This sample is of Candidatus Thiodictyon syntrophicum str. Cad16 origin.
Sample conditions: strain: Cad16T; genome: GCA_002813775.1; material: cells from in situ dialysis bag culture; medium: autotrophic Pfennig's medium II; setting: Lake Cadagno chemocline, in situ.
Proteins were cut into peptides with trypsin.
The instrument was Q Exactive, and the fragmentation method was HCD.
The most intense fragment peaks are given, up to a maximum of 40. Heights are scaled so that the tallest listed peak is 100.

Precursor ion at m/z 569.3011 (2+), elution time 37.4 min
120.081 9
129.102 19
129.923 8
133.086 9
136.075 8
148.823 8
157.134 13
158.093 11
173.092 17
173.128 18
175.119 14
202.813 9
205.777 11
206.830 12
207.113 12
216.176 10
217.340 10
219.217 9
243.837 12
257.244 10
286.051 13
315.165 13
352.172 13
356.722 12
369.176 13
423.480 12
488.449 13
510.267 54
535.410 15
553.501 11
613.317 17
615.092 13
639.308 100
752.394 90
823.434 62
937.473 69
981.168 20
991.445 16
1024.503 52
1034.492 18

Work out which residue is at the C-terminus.
Residue: arginine (R).

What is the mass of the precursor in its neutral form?
Mass (neutral) 1136.588 Da, computed as (m/z − 1.00728) × 2.

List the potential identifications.
LSNALETAYR, 0.99

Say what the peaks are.
639.308 y5+; 752.394 y6+; 937.473 y8+; 823.434 y7+; 510.267 y4+; 1024.503 y9+; 173.128 a2+; 173.092 internal TA; 175.119 y1+; 315.165 b3+; 369.176 b4-NH3+; 158.093 y1-NH3+; 136.075 imm(Y)

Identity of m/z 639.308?
The m/z 639.308 peak is y5+, meaning the last 5 residues (ETAYR), charge 1+.

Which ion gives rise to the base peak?
At m/z 639.308: y5+, corresponding to the last 5 residues (ETAYR), charge 1+.

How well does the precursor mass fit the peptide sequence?
theoretical_mz=569.2986; error=+4.4 ppm.